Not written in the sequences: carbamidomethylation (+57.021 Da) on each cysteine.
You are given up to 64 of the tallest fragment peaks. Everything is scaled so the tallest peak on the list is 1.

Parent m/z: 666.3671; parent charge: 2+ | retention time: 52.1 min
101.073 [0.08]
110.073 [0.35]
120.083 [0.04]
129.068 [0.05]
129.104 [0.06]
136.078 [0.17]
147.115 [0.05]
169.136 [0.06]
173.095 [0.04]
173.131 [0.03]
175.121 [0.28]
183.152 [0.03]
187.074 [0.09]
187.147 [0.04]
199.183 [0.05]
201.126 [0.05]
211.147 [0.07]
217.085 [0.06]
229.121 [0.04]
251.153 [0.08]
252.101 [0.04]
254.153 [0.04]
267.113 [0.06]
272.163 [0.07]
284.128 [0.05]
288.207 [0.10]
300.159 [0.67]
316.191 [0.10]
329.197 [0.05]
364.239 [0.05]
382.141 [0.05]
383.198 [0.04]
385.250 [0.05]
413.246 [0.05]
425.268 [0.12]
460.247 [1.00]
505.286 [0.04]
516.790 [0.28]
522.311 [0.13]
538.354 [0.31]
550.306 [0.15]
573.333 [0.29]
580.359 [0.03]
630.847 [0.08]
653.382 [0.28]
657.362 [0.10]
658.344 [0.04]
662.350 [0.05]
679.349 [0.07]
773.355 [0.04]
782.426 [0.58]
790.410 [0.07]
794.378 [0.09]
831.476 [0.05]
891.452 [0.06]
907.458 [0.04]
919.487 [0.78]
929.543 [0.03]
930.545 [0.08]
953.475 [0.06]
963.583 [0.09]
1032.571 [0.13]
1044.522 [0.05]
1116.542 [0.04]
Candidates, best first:
  ADLLHEDLHIR (0.99)
Elemental formula: C58H94N18O18 | Error: +15.2 ppm | Cleavages seen: 10 of 10 | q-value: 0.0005 | Protein: Small ribosomal subunit protein uS3 (rpsC, A0A1D2KUI7) | Position in protein: 29-39 | Protein's organism: Brochothrix thermosphacta | Specificity: one end was not made by the enzyme | Residues the ladder does not order: none
Matched peaks: 175.121 (y1+); 288.207 (y2+); 425.268 (y3+); 538.354 (y4+); 653.382 (y5+); 782.426 (y6+); 919.487 (y7+); 460.247 (y7++); 1032.571 (y8+); 516.790 (y8++); 573.333 (y9++); 630.847 (y10++); 187.074 (b2+); 300.159 (b3+); 413.246 (b4+); 550.306 (b5+); 679.349 (b6+); 794.378 (b7+); 907.458 (b8+); 1044.522 (b9+); 272.163 (a3+); 385.250 (a4+); 522.311 (a5+); 657.362 (precursor-H2O++); 201.126 (internal DL-CO); 229.121 (internal DL); 251.153 (internal LH); 267.113 (internal HE); 364.239 (internal LLH); 382.141 (internal HED); 110.073 (imm. H)

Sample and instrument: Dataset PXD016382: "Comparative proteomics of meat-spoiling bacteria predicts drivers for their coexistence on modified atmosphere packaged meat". The sample: material: bacterial cells; medium: meat simulation medium; time: exponential growth phase. Digestion enzyme: trypsin. MS/MS on Q Exactive HF-X, fragmentation by HCD.